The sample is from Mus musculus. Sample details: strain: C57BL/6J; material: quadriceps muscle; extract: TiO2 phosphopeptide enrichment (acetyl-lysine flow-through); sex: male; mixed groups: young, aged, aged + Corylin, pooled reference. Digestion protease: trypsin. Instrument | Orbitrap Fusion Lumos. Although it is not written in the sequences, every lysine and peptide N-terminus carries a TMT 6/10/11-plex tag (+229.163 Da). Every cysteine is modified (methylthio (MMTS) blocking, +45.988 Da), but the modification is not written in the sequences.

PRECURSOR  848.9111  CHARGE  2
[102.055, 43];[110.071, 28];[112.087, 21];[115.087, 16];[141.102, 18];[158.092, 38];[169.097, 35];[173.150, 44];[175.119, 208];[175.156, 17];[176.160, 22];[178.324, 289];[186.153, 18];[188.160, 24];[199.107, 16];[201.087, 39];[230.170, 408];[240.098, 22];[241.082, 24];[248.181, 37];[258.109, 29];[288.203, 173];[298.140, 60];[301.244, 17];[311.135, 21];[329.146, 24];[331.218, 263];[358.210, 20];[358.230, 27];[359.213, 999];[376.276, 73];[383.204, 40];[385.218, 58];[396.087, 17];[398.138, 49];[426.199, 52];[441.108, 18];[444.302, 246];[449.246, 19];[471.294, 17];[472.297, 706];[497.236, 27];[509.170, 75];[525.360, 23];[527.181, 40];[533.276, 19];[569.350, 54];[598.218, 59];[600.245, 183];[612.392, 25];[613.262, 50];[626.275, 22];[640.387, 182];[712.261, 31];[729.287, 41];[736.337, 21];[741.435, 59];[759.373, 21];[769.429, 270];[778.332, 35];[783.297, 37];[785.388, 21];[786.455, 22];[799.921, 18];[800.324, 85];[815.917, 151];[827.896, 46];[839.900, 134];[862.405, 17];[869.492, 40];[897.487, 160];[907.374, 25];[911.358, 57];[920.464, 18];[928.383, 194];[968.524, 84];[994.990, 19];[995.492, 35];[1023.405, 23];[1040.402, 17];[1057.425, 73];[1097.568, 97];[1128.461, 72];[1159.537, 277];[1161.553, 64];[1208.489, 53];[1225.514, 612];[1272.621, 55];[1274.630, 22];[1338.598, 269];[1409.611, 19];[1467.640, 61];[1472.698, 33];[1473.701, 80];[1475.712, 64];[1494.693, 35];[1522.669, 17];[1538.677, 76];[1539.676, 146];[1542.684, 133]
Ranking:
1) ELPAEQAEYCIR: 90%
Modified residues: only the fixed ones
Order not shown by the fragments: Y9-C10
Ions assigned: 175.119 = y1 | 288.203 = y2 | 359.213 = b1 | 472.297 = b2 | 569.350 = b3 | 640.387 = b4 | 769.429 = b5 | 897.487 = b6 | 968.524 = b7 | 1097.568 = b8 | 158.092 = y1-17 | 331.218 = a1 | 444.302 = a2 | 612.392 = a4 | 741.435 = a5 | 869.492 = a6 | 141.102 = PA-28 internal | 169.097 = PA internal | 201.087 = AE internal | 240.098 = EQ-18 internal | 258.109 = EQ internal | 298.140 = PAE internal | 311.135 = AEQ-18 internal | 329.146 = AEQ internal | 426.199 = PAEQ internal | 497.236 = PAEQA internal | 626.275 = PAEQAE internal | 102.055 = imm(E) | 112.087 = imm(R-17) | 230.170 = whole tag